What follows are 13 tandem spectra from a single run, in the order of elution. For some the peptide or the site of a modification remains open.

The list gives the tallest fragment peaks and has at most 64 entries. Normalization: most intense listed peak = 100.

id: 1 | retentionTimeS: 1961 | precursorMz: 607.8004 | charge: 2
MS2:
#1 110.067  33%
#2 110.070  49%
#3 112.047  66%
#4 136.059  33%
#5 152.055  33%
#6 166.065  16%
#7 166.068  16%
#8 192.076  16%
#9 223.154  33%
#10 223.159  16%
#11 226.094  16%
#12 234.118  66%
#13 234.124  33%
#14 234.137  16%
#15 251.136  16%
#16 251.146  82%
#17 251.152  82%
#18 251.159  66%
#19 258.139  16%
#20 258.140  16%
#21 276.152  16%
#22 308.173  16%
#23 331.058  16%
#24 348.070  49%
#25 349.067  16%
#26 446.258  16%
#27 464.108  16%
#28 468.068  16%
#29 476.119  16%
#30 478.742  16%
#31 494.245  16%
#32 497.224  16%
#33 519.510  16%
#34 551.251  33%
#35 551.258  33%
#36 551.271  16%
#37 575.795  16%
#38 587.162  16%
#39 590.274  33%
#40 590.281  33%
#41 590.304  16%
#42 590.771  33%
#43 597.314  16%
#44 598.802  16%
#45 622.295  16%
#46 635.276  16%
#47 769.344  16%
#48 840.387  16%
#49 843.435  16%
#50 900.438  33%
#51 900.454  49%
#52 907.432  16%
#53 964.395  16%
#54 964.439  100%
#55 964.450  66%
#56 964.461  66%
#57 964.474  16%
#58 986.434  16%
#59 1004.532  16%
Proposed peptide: LHGADQM[+15.9949]AVEK, confident
PTMs: oxidation on M7
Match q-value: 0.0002
Species: Chlamydomonas reinhardtii
Ion assignments: H immonium 110.070, a2+ 223.154, b2+ 251.152, y2-H2O+ 258.140, y2+ 276.152, b3+ 308.173, y4+ 446.258, b5+ 494.245, y10++ 551.251, precursor-CH4SO++ 575.795, b6+ 622.295, b7+ 769.344, y8+ 907.432, y9+ 964.439

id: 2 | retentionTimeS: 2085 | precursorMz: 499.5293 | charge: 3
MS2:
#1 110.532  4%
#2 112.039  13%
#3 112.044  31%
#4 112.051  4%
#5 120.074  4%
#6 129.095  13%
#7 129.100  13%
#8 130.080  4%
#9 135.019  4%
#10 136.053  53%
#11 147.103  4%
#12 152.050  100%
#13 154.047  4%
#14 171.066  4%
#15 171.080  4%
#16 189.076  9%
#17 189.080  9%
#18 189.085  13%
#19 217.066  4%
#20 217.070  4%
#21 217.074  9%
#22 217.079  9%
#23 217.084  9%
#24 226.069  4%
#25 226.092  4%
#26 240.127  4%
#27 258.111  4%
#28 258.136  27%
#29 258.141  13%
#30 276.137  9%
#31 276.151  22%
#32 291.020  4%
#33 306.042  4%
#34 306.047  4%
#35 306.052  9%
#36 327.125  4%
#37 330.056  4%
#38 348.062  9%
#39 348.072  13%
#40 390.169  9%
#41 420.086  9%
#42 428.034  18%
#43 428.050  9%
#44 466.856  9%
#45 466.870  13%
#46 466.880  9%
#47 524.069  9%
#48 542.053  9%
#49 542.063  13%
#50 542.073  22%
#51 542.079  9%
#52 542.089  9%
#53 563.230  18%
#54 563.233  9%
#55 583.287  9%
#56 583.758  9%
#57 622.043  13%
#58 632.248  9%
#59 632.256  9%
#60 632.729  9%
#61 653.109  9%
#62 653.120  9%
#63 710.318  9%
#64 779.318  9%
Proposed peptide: SEQM[+15.9949]KS[+79.9663]FDGDEK, leaning or S[+79.9663]EQM[+15.9949]KSFDGDEK, doubtful
Species: Chlamydomonas reinhardtii
Ion assignments under the best match: a2+ 189.085, b2+ 217.084, y2-H2O+ 258.141, y2+ 276.151, b3-H2O+ 327.125, y7-H3PO4++ 390.169, precursor-H3PO4+++ 466.870, y5+ 563.230, y7-H3PO4+ 779.318

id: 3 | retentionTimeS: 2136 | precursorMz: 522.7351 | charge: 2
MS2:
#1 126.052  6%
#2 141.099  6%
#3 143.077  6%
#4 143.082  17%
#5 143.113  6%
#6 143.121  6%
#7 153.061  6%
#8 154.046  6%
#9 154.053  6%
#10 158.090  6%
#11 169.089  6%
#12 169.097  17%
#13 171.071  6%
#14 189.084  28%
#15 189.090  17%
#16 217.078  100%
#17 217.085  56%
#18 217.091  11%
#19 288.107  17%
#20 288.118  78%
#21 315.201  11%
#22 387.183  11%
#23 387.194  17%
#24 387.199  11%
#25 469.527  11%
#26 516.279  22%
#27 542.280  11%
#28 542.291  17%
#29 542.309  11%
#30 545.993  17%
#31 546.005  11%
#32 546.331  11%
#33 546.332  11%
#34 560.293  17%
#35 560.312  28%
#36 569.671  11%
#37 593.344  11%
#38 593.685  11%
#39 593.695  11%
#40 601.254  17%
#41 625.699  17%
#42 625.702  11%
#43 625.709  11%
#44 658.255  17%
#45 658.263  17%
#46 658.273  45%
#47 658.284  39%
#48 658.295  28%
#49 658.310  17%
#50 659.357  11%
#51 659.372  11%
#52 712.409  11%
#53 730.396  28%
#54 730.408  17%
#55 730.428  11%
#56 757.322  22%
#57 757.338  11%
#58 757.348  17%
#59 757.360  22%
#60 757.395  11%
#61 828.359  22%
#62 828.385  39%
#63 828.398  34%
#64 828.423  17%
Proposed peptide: SEAVGSTS[+79.9663]VK, fairly confident or SEAVGS[+79.9663]TSVK, doubtful or SEAVGST[+79.9663]SVK, doubtful
PTMs: phosphorylation on S8
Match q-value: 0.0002
Species: Chlamydomonas reinhardtii
Ion assignments under the best match: a2+ 189.084, b2+ 217.085, b3+ 288.118, y3-H3PO4+ 315.201, b4+ 387.183, y6-H3PO4+ 560.312, y5+ 601.254, y6+ 658.284, y7-H3PO4+ 659.372, y8-H3PO4+ 730.408, y7+ 757.348, y8+ 828.385

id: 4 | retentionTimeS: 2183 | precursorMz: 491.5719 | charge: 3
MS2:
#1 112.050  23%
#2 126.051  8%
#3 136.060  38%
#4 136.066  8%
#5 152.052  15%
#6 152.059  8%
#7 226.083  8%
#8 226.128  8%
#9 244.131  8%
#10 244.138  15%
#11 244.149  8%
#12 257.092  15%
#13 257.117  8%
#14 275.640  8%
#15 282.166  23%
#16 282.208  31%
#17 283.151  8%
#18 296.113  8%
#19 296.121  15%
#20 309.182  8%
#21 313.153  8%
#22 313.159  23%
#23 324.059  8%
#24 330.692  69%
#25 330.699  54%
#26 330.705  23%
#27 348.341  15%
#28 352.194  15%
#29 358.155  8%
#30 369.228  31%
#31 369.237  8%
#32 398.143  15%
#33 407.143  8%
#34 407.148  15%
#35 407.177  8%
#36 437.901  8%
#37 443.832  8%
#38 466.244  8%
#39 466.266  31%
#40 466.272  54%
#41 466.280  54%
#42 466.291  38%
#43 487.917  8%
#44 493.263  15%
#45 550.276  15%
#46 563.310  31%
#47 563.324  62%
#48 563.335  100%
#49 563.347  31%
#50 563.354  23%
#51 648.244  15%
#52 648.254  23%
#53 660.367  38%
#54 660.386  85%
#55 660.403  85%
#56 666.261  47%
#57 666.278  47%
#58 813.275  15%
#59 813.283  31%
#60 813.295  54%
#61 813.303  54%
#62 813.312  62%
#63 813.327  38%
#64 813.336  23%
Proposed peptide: RSS[+79.9663]PTGM[+15.9949]PPPPPR, fairly confident or RS[+79.9663]SPTGM[+15.9949]PPPPPR, doubtful
PTMs: phosphorylation on S3 and oxidation on M7
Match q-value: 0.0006
Species: Chlamydomonas reinhardtii
Ion assignments under the best match: b2-H2O+ 226.128, b2+ 244.138, y5++ 282.166, b5-H2O++ 296.121, b3-H3PO4+ 313.159, y6++ 330.692, y3-NH3+ 352.194, y3+ 369.228, b7-H2O++ 398.143, b7++ 407.148, y4+ 466.280, y5+ 563.335, b6-H2O+ 648.254, y6+ 660.386, b6+ 666.261, b7+ 813.295

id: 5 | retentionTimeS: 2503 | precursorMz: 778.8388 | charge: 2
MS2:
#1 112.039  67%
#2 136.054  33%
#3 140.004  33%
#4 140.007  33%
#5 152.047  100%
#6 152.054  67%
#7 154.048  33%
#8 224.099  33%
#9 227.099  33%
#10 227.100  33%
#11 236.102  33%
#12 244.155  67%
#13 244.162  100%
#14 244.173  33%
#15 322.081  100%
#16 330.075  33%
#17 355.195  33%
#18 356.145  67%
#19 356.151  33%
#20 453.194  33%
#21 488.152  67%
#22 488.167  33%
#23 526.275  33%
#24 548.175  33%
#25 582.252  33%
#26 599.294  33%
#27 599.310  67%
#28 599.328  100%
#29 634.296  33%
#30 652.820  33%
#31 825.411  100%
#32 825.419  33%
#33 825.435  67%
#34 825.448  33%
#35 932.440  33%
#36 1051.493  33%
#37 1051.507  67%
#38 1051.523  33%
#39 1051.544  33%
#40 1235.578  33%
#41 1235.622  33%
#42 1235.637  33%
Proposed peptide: GPS[+79.9663]PSPEPEPEEPK, fairly confident
PTMs: phosphorylation on S3
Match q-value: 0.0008
Species: Chlamydomonas reinhardtii
Ion assignments: b3-H3PO4+ 224.099, y2+ 244.162, b3+ 322.081, y3-H2O+ 355.195, internal EPE 356.145, b5-H2O+ 488.152, y5+ 599.310, b7-H3PO4+ 634.296, y7+ 825.411, y9+ 1051.493, y11+ 1235.578

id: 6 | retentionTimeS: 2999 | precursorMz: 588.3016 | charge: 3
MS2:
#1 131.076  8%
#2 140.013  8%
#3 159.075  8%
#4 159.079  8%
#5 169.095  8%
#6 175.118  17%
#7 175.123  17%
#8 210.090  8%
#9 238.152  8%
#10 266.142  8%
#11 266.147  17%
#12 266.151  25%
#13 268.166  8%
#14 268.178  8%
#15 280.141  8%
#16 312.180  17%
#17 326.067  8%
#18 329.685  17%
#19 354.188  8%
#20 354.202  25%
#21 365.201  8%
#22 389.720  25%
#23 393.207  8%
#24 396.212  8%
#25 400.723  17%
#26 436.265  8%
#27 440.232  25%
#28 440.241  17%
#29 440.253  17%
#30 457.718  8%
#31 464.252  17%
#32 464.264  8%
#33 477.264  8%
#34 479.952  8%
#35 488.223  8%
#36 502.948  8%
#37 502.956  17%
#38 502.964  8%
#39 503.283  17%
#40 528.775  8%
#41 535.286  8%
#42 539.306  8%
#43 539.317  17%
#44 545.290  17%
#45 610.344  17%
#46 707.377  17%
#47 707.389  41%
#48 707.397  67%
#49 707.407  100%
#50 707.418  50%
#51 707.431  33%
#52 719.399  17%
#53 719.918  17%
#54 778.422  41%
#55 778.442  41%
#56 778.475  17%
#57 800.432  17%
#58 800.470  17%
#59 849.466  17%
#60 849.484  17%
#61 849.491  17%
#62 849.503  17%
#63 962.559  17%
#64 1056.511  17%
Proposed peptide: ASS[+79.9663]PVAAHLAAPAVQHR, fairly confident
PTMs: phosphorylation on S3
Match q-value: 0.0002
Species: Chlamydomonas reinhardtii
Ion assignments: b2+ 159.075, y1+ 175.118, internal PVA 268.166, internal AAH 280.141, y2+ 312.180, y6++ 354.202, y7++ 389.720, y3+ 440.232, b9++ 457.718, y4+ 539.306, y5+ 610.344, y6+ 707.397, y14++ 719.399, y7+ 778.442, y8+ 849.466, y9+ 962.559

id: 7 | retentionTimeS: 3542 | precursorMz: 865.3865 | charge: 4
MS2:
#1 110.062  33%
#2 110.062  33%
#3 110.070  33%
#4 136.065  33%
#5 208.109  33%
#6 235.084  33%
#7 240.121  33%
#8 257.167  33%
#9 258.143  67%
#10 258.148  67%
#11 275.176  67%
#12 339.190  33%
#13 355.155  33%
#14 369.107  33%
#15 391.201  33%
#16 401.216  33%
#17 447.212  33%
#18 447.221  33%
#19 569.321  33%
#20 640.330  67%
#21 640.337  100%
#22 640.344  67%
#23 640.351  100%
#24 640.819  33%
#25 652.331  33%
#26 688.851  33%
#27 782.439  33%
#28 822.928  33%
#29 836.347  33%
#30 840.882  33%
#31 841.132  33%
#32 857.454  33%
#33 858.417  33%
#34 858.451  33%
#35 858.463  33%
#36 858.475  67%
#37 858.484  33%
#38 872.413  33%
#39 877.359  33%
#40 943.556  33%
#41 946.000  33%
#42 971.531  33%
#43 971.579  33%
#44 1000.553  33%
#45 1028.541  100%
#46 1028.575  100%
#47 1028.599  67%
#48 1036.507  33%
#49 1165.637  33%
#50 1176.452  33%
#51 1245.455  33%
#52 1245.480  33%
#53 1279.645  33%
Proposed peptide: YARPEQLLGHNPVSVNNKS[+79.9663]S[+79.9663]DDEEGDGDQK, doubtful or YARPEQLLGHNPVS[+79.9663]VNNKS[+79.9663]SDDEEGDGDQK, doubtful or YARPEQLLGHNPVS[+79.9663]VNNKSS[+79.9663]DDEEGDGDQK, doubtful
Species: Chlamydomonas reinhardtii
Ion assignments under the best match: H immonium 110.070, y2-NH3+ 258.143, y2+ 275.176, y4+ 447.221, b11++ 640.330, b12++ 688.851, b15-NH3++ 822.928, precursor-H3PO4++++ 840.882, precursor-H3PO4++++ iso1 841.132, b7+ 858.451, y8+ 877.359, b8+ 971.531, a9+ 1000.553, b9+ 1028.541, b11+ 1279.645

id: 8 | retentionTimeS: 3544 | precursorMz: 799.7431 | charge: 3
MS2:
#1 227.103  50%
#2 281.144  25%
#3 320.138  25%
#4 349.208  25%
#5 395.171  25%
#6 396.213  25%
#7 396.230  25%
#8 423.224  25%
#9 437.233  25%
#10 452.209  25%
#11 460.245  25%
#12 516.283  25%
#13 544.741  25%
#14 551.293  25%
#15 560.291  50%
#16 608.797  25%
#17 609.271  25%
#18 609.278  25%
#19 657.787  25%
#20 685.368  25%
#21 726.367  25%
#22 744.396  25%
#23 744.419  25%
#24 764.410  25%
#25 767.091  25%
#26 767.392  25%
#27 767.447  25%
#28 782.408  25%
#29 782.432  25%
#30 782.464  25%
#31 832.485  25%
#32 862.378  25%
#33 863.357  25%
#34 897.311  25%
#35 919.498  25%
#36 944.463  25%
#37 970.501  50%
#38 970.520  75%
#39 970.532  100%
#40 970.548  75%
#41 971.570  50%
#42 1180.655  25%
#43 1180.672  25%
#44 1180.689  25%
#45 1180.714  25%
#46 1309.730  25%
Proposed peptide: RVS[+79.9663]DLATGHAEPIPEPVQATTK, leaning or RVSDLAT[+79.9663]GHAEPIPEPVQATTK, doubtful
Species: Chlamydomonas reinhardtii
Ion assignments under the best match: y3+ 349.208, internal PEPV 423.224, y8++ 437.233, b9-H3PO4++ 460.245, b10++ 544.741, b11-H3PO4++ 560.291, b12-H3PO4++ 608.797, b11++ 609.271, b12++ 657.787, y7+ 744.419, b8-H3PO4+ 782.408, b8-H2O+ 862.378, b8-NH3+ 863.357, y9+ 970.520, y11+ 1180.655

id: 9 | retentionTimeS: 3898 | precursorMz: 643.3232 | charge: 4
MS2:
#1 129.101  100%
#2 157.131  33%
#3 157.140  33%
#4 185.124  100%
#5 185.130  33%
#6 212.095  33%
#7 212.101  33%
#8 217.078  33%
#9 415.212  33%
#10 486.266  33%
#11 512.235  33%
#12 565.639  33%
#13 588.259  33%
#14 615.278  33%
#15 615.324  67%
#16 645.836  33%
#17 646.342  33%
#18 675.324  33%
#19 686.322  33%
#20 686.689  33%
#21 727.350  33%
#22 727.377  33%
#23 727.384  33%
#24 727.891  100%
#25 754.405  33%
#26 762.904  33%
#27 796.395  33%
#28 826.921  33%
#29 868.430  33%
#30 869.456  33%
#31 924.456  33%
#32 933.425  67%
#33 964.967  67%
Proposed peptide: ALSELKEM[+15.9949]GAAYGFDLSRPAANSR, fairly confident
PTMs: oxidation on M8
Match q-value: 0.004
Ion assignments: a2+ 157.131, b2+ 185.130, y9++ 486.266, y6+ 615.324, y12++ 645.836, y12++ iso1 646.342, y19+++ 686.322, y13++ 727.350, b7-NH3+ 754.405, y16++ 826.921, y18++ 964.967

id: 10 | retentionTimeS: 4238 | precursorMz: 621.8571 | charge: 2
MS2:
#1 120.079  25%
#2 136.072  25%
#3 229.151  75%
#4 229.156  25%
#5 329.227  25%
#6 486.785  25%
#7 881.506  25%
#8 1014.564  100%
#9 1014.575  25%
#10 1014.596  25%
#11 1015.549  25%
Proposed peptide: KVTIADSGELPL, tentative
Ion assignments: y2+ 229.156, b10+ 1014.564, y10+ 1015.549

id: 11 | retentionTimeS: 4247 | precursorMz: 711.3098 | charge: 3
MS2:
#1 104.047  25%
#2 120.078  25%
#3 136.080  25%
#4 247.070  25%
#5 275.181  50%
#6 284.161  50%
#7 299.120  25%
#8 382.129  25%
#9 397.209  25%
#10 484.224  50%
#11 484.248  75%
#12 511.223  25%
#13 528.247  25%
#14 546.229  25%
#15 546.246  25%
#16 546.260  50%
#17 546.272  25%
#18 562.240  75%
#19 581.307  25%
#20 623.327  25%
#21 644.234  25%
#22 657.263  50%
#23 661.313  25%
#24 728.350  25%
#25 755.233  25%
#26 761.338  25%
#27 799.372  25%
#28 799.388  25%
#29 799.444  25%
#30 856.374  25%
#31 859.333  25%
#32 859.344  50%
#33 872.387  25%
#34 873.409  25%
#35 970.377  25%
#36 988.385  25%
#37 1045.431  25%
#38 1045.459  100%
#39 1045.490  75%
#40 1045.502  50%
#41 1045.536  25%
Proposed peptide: SPVAEPFAMDVESQSS[+79.9663]DGAK, tentative or SPVAEPFAMDVESQS[+79.9663]SDGAK, tentative
Species: Chlamydomonas reinhardtii
Ion assignments under the best match: b3+ 284.161, internal PVAE 397.209, b5+ 484.248, y6-H3PO4+ 546.246, y6+ 644.234, b7+ 728.350, y8-H3PO4+ 761.338, b8+ 799.388, y8+ 859.333, b10+ 1045.459

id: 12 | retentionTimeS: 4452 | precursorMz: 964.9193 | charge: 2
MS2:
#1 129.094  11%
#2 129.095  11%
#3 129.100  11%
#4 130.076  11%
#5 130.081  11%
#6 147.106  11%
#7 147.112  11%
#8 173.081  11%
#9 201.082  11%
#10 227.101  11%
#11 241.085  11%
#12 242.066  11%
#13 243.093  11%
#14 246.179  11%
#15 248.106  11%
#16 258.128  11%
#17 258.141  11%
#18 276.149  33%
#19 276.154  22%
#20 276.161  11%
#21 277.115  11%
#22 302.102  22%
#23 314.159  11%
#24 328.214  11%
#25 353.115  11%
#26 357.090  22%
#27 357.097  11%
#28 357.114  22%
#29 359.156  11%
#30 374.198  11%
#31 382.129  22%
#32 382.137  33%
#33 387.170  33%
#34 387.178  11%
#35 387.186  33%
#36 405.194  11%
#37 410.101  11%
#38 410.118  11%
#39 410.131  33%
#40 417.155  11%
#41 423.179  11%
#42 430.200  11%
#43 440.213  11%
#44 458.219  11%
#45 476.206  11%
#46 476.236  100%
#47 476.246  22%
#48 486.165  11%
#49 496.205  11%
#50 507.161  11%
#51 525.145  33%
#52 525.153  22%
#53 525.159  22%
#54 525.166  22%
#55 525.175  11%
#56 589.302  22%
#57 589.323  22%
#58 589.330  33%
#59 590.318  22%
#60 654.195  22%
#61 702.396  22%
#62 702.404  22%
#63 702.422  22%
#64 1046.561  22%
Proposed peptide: EGDS[+79.9663]GDELENTLLAEEK, tentative or EGDSGDELENT[+79.9663]LLAEEK, doubtful
Species: Chlamydomonas reinhardtii
Ion assignments under the best match: y1+ 147.112, y2-H2O+ 258.141, y2+ 276.154, b3+ 302.102, y3-H2O+ 387.186, y3+ 405.194, y4-H2O+ 458.219, y4+ 476.236, y5+ 589.323, y6+ 702.404

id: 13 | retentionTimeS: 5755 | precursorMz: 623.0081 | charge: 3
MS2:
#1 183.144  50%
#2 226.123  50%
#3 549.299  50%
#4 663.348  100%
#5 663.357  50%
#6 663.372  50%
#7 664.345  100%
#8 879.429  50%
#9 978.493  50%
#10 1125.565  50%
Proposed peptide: FGLPIITFVDTPGAYAGK, tentative
Ion assignments: y7+ 663.348, y9+ 879.429, y10+ 978.493, y11+ 1125.565

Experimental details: In terms of species, the sample is from Chlamydomonas reinhardtii. Cell lysis, methanol-chloroform precipitation, trypsin digestion, C18 cleanup, Fe-IMAC phosphopeptide enrichment, nanoUPLC C18 separation, TripleTOF 5600, label-free. Peptides were generated by digestion with trypsin. The instrument in this experiment was TripleTOF 5600.